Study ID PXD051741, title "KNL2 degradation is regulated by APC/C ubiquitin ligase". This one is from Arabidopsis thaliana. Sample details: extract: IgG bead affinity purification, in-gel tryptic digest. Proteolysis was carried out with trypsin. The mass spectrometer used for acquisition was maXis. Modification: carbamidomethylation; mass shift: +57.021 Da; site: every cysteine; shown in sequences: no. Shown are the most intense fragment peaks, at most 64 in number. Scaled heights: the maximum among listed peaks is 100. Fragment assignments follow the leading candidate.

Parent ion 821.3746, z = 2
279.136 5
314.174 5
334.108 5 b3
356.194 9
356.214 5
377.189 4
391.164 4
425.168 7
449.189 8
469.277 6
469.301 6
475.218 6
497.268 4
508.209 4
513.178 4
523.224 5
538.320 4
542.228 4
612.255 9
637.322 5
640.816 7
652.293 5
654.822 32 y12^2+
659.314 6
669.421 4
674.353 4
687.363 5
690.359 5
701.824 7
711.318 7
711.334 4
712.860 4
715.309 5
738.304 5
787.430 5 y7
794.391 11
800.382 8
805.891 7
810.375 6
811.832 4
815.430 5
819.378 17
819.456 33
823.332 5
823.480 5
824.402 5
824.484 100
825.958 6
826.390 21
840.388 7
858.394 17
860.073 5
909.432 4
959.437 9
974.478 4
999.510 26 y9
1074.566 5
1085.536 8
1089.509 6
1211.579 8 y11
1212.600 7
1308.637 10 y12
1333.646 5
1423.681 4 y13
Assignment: AM(ox)DPPDPDVVDDALR
Assignment confidence: strong
Precursor error: -0.3 ppm
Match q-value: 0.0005
Measured neutral mass: 1640.735 Da
Residues whose order the peaks leave open: A1-M2, P5-D6, P7-D8, V9-R15